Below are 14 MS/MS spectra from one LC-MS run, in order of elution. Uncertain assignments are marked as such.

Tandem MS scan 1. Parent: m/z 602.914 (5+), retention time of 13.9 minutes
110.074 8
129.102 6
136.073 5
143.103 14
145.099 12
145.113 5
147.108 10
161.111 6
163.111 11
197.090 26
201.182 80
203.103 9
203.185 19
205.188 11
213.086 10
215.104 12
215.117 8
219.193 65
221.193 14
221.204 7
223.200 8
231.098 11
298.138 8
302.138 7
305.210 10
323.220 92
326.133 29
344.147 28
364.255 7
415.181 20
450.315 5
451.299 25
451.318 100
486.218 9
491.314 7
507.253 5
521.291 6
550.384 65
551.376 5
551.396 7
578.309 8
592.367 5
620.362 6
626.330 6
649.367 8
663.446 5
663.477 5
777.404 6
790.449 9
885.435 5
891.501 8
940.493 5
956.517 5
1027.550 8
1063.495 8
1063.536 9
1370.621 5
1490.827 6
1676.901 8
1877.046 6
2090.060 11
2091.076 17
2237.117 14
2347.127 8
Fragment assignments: -
Sequences that fit: unidentified

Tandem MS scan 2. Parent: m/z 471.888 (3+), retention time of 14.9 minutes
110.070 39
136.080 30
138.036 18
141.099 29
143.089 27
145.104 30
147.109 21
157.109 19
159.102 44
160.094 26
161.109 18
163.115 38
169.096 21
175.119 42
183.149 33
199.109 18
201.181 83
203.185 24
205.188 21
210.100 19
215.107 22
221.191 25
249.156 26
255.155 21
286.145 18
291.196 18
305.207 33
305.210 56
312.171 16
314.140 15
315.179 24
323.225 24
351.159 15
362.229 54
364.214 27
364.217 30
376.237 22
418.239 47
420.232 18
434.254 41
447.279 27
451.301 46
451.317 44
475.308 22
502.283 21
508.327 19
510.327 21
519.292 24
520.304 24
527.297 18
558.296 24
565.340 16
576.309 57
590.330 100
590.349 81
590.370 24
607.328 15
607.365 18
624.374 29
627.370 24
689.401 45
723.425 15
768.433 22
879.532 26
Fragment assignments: -
Sequences that fit: no confident match

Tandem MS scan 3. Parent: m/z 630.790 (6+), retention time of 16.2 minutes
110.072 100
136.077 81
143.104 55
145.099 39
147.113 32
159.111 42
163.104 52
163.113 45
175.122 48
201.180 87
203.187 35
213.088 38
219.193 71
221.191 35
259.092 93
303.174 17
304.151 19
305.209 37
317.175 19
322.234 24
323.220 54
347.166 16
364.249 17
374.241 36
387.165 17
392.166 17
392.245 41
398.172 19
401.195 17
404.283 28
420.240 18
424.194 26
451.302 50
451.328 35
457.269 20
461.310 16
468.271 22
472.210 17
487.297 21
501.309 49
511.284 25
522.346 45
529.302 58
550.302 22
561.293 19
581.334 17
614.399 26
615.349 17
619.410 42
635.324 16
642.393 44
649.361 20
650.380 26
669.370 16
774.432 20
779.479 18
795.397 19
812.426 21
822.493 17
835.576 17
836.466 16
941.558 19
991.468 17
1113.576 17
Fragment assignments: -
Sequences that fit: no confident match

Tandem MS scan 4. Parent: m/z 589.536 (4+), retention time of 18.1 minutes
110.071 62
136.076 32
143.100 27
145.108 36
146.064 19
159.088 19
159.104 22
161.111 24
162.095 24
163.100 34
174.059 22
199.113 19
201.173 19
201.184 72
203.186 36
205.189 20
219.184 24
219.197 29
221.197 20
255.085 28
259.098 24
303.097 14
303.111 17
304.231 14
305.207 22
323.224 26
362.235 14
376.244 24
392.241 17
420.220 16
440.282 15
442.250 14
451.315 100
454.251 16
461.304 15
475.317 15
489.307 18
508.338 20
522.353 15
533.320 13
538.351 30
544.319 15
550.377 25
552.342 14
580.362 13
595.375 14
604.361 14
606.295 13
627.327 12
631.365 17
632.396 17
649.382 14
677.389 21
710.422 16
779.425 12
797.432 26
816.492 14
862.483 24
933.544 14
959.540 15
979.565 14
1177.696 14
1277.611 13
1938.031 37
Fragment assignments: -
Sequences that fit: no confident match

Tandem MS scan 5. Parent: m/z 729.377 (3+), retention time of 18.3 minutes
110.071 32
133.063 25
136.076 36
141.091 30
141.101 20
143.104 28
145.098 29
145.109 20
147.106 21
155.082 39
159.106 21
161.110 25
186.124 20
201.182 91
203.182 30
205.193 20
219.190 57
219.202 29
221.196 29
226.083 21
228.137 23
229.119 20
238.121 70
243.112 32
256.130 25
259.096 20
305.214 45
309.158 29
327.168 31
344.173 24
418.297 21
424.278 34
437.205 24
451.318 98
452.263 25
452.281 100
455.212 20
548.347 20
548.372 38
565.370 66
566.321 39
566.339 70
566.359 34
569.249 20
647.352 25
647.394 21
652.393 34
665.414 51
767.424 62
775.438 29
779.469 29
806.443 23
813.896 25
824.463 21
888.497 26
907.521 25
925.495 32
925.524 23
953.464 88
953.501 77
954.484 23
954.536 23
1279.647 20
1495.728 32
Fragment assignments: -
Sequences that fit: none found

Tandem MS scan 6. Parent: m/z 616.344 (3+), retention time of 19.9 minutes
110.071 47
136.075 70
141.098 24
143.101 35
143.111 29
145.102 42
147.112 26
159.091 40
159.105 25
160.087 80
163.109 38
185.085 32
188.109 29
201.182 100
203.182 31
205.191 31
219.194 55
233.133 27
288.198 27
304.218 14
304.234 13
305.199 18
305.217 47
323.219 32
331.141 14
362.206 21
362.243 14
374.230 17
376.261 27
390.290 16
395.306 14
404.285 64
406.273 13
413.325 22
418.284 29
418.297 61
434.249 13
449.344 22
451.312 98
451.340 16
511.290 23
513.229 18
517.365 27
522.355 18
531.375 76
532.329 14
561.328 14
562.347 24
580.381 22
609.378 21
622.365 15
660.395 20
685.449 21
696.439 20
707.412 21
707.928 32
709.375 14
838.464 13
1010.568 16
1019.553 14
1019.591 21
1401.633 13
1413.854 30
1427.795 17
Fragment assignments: immonium Y at 136.08 | y3++ at 305.20 | b1 at 418.30 | y1 at 451.31 | y2 at 522.36 | b2 at 531.38 | y3 at 609.38 | b4 at 685.45 | b8 at 1019.59
Sequences that fit: {"[iTRAQ8plex]-IIPGYGGGMSSAK[iTRAQ8plex] via the M+1 peak": "75%"}

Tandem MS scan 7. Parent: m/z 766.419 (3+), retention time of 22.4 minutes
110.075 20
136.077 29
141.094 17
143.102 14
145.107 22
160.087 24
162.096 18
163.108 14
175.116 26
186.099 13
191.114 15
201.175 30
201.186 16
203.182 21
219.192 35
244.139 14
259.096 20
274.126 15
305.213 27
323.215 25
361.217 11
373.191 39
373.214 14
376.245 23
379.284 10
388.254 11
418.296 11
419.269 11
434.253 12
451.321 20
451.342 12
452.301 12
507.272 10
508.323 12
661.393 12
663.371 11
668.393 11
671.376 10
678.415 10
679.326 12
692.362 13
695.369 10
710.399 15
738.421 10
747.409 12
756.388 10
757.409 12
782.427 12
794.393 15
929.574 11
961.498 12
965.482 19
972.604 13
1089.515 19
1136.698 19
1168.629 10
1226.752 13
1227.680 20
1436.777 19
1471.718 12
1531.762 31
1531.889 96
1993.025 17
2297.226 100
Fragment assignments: y1 at 175.12 | y3 at 361.22 | b1 at 376.25 | y6-NH3 at 671.38 | y15++ at 961.50 | y10 at 1089.52 | p at 2297.23
Sequences that fit: {"[iTRAQ8plex]-ASVVK[iTRAQ8plex]DDGNDVIDSVR": "40%"}

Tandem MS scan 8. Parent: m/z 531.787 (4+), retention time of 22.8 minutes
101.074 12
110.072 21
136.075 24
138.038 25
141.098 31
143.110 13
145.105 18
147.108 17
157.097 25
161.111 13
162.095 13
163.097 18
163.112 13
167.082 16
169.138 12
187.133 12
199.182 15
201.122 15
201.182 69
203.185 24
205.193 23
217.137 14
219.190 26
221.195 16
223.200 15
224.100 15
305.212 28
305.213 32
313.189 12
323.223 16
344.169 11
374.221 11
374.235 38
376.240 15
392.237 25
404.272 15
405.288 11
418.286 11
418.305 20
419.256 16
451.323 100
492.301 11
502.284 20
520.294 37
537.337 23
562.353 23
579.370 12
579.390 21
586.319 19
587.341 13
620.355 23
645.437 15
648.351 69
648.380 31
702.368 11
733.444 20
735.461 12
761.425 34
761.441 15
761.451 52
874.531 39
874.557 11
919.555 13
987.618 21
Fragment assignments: -
Sequences that fit: not identified

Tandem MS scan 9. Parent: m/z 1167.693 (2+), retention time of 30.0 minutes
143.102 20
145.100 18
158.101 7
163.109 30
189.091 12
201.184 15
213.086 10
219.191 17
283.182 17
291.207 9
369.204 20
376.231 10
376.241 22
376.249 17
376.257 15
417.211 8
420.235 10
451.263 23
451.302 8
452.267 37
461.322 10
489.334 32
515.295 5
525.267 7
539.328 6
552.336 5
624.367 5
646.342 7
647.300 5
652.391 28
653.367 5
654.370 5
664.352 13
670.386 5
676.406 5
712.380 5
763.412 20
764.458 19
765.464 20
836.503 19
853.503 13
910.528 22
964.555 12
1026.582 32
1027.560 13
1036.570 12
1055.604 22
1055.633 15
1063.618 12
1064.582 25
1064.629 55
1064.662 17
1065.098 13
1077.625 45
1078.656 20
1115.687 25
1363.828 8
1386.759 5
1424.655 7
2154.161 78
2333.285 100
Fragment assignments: -
Sequences that fit: no reliable match

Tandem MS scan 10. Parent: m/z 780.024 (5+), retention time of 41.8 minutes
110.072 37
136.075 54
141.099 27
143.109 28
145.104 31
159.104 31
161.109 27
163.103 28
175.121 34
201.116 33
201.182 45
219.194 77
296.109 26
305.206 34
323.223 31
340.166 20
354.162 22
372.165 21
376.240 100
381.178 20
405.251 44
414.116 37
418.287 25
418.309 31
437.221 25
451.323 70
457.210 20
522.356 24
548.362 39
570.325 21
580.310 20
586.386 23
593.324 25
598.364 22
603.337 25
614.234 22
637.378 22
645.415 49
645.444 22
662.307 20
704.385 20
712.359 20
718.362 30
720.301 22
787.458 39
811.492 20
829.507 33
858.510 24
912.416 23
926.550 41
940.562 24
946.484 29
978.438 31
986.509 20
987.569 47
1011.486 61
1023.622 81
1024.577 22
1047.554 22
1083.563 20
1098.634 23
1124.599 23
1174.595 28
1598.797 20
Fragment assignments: y1 at 451.32 | internal-EPMV at 457.21 | y2 at 548.36 | b3 at 586.39 | y3 at 645.42 | b5 at 787.46 | y5-H2O at 811.49 | y5 at 829.51 | y6 at 926.55 | b7 at 987.57 | y7 at 1023.62
Sequences that fit: {"[iTRAQ8plex]-APLSNISPTTPPPIPSEPMVELAAGTPPPSPPK[iTRAQ8plex]": "90%"}
Share of listed intensity explained: 23%
Backbone bonds with an ion: 9 of 32
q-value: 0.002
Order taken from the database: A1-L3, S4-N5, I6-S7, P8-T26, P29-S30

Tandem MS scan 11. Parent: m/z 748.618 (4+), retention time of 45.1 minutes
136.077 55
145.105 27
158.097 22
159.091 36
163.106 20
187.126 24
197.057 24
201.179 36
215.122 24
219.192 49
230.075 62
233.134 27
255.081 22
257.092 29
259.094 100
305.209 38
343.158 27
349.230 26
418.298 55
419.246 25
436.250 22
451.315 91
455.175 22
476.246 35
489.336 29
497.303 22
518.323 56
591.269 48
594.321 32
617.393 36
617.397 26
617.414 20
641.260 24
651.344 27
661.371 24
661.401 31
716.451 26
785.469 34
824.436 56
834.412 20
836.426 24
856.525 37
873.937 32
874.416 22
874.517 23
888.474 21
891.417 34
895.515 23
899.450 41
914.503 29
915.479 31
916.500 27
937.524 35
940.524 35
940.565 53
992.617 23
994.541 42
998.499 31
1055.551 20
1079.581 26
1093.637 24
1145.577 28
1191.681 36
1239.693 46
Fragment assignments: b1 at 436.25 | b3 at 594.32 | b4 at 651.34 | y8 at 891.42 | y18-NH3++ at 998.50
Sequences that fit: {"[iTRAQ8plex]-MASGPSGSLINLTSTLEHVQDTSEGR": "50%"}

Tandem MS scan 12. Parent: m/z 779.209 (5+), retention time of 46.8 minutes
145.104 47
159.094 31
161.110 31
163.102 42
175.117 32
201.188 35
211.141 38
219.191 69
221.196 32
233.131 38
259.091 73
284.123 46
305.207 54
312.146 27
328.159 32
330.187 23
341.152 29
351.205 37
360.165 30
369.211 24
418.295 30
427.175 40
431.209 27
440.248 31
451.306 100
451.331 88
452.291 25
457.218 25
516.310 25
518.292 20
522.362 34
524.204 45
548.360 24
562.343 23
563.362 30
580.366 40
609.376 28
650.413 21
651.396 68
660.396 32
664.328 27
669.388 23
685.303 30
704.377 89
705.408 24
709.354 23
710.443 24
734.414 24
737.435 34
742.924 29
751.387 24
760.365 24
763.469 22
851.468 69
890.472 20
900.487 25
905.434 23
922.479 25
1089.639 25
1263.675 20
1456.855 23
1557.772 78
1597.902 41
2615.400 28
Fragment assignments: y1 at 175.12 | intact tag at 305.21 | y4 at 516.31 | b7-H2O++ at 660.40 | b7++ at 669.39 | y6 at 704.38 | b8-NH3++ at 734.41 | b8++ at 742.92 | b9 at 1597.90 | b18 at 2615.40
Sequences that fit: {"[iTRAQ8plex]-AK[iTRAQ8plex]EEGLTFIPPFDHPDVIMGQGTVGMEIVR": "60%"}

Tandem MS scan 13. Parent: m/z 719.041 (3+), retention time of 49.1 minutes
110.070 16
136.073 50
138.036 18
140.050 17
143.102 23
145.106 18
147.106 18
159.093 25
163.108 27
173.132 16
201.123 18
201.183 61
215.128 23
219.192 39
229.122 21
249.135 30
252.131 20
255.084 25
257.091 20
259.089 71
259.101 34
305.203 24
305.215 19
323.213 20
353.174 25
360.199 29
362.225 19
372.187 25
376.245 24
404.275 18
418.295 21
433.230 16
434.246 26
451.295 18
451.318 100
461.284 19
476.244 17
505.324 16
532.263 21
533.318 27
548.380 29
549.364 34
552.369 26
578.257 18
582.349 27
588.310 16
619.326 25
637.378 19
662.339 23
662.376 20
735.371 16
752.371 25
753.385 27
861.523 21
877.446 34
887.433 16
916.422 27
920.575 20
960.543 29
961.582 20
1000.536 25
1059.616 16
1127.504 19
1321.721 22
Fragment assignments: -
Sequences that fit: unknown

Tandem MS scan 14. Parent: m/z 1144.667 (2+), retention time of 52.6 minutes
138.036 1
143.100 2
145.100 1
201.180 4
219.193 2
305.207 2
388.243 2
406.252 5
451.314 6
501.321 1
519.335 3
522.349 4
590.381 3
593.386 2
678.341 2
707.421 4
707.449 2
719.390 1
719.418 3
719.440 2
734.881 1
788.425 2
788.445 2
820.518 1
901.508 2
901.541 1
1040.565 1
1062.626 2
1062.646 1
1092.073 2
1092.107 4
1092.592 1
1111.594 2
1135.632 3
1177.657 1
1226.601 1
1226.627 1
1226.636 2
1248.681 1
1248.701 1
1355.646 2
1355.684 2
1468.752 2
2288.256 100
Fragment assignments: intact tag at 305.21 | b1 at 406.25 | y1 at 451.31 | b2-H2O at 501.32 | b2 at 519.34 | y2 at 522.35 | b3 at 590.38 | y3 at 593.39 | y12-H2O++ at 734.88 | p-H2O++ at 1135.63 | b9-H2O at 1248.70 | y12-H2O at 1468.75
Sequences that fit: {"[iTRAQ8plex]-TIAVLMTMTVATSAAAK[iTRAQ8plex]": "80%"}

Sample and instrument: This sample is of Arachis hypogaea origin. The sample: run type: fraction series; material: shell; extract: high-pH reversed-phase peptide fraction; itraq channels: mixed treatment conditions. Peptides were produced with trypsin as the protease. Source instrument: TripleTOF 5600.